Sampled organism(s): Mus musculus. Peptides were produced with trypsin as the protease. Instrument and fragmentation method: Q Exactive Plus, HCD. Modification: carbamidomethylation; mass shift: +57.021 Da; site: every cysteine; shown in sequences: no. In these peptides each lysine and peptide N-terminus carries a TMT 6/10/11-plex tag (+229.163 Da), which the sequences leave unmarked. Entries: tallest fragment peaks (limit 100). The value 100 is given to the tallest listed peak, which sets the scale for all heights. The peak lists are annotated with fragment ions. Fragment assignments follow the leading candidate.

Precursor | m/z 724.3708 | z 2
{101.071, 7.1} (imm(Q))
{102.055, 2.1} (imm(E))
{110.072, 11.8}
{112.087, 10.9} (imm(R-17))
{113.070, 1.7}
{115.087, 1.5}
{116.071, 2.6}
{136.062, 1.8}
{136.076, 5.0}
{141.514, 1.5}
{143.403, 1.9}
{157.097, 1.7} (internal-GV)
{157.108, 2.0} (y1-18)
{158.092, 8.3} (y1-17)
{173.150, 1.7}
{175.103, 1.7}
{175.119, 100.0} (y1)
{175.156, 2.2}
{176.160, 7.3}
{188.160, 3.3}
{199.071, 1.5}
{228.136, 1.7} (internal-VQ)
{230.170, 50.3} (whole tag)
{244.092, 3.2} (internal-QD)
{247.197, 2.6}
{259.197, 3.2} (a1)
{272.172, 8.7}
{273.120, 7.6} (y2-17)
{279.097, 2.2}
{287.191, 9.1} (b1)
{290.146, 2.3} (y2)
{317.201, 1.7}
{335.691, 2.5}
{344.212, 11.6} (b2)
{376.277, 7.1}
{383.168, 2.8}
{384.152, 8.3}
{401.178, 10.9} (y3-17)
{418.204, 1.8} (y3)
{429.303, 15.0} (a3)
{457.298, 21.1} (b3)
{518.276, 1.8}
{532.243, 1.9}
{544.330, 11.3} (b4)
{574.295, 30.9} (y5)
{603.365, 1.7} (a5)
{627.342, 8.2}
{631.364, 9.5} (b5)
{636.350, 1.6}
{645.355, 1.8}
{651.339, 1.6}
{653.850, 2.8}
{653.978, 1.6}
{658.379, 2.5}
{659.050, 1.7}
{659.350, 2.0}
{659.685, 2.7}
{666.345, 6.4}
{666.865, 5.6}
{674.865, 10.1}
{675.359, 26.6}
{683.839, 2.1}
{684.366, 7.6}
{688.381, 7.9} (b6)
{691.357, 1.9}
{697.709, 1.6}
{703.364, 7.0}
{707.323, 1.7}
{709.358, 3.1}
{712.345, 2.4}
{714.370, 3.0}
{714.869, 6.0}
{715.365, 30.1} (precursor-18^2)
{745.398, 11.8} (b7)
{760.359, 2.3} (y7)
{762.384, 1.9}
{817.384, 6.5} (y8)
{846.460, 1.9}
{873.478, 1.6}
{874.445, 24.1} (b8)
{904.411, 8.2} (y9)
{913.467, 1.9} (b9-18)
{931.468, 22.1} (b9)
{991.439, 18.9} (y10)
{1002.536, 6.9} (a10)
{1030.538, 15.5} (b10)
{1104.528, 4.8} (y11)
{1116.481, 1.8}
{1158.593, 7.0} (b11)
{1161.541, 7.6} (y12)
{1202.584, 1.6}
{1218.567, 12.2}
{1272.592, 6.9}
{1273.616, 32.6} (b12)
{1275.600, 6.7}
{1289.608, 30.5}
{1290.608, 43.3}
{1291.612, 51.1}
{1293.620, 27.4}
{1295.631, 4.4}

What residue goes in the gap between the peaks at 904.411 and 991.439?
Delta = 87.028; match: serine (S) (residue mass 87.032).

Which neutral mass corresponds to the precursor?
1446.727 Da = 2 × (m/z − 1.00728).

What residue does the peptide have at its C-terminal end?
The residue is arginine (R).

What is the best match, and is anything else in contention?
* GGISSGGEGVQDR (99%)